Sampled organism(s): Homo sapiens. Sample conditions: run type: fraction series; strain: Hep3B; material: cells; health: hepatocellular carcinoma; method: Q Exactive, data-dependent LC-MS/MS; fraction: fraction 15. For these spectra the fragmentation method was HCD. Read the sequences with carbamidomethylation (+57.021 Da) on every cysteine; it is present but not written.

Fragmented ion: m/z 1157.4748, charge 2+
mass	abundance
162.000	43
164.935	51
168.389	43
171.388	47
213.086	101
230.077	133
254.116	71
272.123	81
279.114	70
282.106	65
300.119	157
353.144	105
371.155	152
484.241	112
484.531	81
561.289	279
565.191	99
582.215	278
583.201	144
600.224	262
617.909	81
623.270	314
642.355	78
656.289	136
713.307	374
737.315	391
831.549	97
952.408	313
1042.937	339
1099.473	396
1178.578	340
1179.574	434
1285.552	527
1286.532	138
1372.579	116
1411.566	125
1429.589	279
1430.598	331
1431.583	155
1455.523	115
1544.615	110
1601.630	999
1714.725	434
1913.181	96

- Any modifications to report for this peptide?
  Yes. The peptide carries the following: deamidation on N9.

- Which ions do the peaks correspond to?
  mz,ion
623.270,y5
737.315,y6
952.408,y8
1099.473,y9
1285.552,y11
1372.579,y12
1429.589,y13
1544.615,y14
1601.630,y15
1714.725,y16
1042.937,y20++
230.077,b2
600.224,b6
713.307,b7
1411.566,y13-H2O
582.215,b6-H2O
583.201,b6-NH3
1431.583,b15-H2O
213.086,internal-DP
282.106,internal-PDS-H2O
300.119,internal-PDS
371.155,internal-PDSA
484.241,internal-PDSAL
1430.598,y13 isotope

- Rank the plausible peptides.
  NDPDSALGN[Deamidated]GSGEFSQNSMEEK 99%

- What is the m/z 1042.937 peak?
  At m/z 1042.937: y20++, corresponding to the last 20 residues (PDSALGNGSGEFSQNSMEEK), charge 2+.

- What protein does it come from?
  Cordon-bleu protein-like 1 (COBLL1, Q53SF7), residues 457 to 478.

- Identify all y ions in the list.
  y5, y6, y8, y9, y11, y12, y13, y14, y15, y16 and y20.

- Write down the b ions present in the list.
  b2, b6 and b7.